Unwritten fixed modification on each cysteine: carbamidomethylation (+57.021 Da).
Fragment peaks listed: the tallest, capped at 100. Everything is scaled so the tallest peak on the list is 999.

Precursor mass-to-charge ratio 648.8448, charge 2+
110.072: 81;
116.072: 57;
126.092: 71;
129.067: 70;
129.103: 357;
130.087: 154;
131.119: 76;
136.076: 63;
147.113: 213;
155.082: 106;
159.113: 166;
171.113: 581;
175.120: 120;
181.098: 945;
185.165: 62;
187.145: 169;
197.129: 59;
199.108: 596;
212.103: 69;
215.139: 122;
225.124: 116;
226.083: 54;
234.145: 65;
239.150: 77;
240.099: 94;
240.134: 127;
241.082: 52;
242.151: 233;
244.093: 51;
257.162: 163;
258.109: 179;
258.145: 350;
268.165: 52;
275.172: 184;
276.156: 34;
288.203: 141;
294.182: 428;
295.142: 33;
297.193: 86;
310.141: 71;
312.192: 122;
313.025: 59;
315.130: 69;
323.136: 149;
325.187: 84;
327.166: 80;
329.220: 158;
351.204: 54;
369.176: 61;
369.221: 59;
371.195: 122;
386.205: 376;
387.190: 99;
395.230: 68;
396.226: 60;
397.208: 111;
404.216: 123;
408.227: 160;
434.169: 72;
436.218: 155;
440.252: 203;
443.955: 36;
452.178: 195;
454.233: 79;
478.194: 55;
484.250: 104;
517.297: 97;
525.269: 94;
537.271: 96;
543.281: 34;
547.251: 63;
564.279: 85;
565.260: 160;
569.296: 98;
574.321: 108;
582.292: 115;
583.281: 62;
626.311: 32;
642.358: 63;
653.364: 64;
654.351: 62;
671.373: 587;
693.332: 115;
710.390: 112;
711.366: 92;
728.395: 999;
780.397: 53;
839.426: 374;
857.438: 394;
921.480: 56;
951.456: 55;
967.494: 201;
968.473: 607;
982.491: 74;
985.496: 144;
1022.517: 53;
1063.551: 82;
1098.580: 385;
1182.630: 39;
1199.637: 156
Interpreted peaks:
y1	147.11
y2	275.17
y3	404.22
y4	517.30
y5	574.32
y6	671.37
y7	728.40
y8	857.44
y9	985.50
y10	1098.58
y11	1199.64
b2	199.11
b3	312.19
b4	440.25
b5	569.30
b6	626.31
b8	780.40
b10	1022.52
y1-H2O	129.10
y1-NH3	130.09
y2-H2O	257.16
y2-NH3	258.15
y3-H2O	386.21
y3-NH3	387.19
y6-NH3	654.35
y7-NH3	711.37
y8-H2O	839.43
y9-H2O	967.49
y9-NH3	968.47
y9-H2O 2+	484.25
b2-H2O	181.10
b3-H2O	294.18
a2	171.11
int. GP	155.08
int. TL-CO	187.15
int. TL-H2O	197.13
int. GPG	212.10
int. TL	215.14
int. QE-H2O	240.10
int. LQ	242.15
int. QE	258.11
int. PGL	268.17
int. QEG	315.13
int. GPGL	325.19
int. LQE	371.20
int. PGLQ(+0.98)	397.21
int. PGLQ(+0.98)Q	525.27
Candidate: PTLQEGPGLQ(+0.98)QK
Conf.: 0.99
Mods: deamidation on Q10
Molecular formula: C56H93N15O20
Error: +2.2 ppm
Explained intensity: 71%
Bonds covered: 11 of 11

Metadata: Organism(s): Homo sapiens. The sample was digested using trypsin. The fragmentation method was HCD.